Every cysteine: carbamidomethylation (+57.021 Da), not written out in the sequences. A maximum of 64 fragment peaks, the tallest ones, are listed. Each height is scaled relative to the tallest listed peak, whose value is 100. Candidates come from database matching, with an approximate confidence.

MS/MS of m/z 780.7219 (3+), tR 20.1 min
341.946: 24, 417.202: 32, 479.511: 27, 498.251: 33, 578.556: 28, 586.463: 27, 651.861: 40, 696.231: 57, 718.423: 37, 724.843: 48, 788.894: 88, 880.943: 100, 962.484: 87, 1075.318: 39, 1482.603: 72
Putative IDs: {"SSELYALKGGNDGSQDQSSLKR": 0.60}
Neutral mass: 2339.144 Da
Labelled peaks: y6 (718.423), y14^2 (724.843), y15^2 (788.894), y17^2 (880.943), y18^2 (962.484), b4 (417.202)

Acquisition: Organism of origin: Arabidopsis thaliana. Sample details: material: rosette leaf, StrepTactin affinity eluate. The proteins were cleaved with trypsin. Note that the instrument was Q Exactive.